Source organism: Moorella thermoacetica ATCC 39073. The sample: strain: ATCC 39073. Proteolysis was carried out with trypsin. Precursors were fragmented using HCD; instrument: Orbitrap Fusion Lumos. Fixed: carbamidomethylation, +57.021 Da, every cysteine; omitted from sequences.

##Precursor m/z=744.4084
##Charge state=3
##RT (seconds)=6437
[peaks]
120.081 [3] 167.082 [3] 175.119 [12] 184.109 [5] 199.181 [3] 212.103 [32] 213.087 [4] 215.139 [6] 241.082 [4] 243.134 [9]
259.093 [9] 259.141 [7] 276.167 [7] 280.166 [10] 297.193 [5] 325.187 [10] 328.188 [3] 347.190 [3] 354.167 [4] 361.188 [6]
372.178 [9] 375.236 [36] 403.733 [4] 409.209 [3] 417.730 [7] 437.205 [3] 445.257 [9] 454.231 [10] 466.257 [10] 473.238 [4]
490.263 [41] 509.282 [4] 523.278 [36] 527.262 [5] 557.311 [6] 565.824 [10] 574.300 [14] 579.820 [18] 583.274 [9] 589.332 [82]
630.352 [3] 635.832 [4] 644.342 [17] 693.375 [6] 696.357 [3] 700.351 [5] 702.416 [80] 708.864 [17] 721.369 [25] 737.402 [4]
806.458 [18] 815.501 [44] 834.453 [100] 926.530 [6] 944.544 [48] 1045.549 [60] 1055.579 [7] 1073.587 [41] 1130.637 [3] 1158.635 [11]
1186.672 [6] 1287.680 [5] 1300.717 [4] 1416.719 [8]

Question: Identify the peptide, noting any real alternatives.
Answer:
1) PPLHEFLPNIEELLVDVTR - confident

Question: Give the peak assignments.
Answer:
y(1) 175.119
y(2) 276.167
y(3) 375.236
y(4) 490.263
y(5) 589.332
y(6) 702.416
y(7) 815.501
y(8) 944.544
y(9) 1073.587
y(10) 1186.672
y(11) 1300.717
b(4) 445.257
b(5) 574.300
b(6) 721.369
b(6)^2+ 361.188
b(7) 834.453
b(7)^2+ 417.730
b(8)^2+ 466.257
b(9) 1045.549
b(9)^2+ 523.278
b(10) 1158.635
b(10)^2+ 579.820
b(11) 1287.680
b(11)^2+ 644.342
b(12) 1416.719
b(12)^2+ 708.864
y(2)-NH3 259.141
y(4)-NH3 473.238
y(8)-H2O 926.530
y(9)-H2O 1055.579
b(11)-NH3^2+ 635.832
b(12)-NH3^2+ 700.351
a(6) 693.375
a(7) 806.458
a(10) 1130.637
int. PN-CO 184.109
int. PN 212.103
int. IE-CO 215.139
int. EE-H2O 241.082
int. IE 243.134
int. EE 259.093
int. LPN 325.187
int. LVD 328.188
int. IEE-H2O 354.167
int. IEE 372.178
int. PNIE 454.231
int. LHEF 527.262
int. PNIEE 583.274
int. PNIEEL 696.357
int. PLHEFL 737.402
Imm-F 120.081

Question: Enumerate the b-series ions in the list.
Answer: b4, b5, b6, b7, b8, b9, b10, b11 and b12.

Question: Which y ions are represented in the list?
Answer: y1, y2, y3, y4, y5, y6, y7, y8, y9, y10 and y11.

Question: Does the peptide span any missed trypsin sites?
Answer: It has none.

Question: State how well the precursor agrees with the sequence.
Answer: Error in ppm: +1.6 (calculated m/z 744.4072).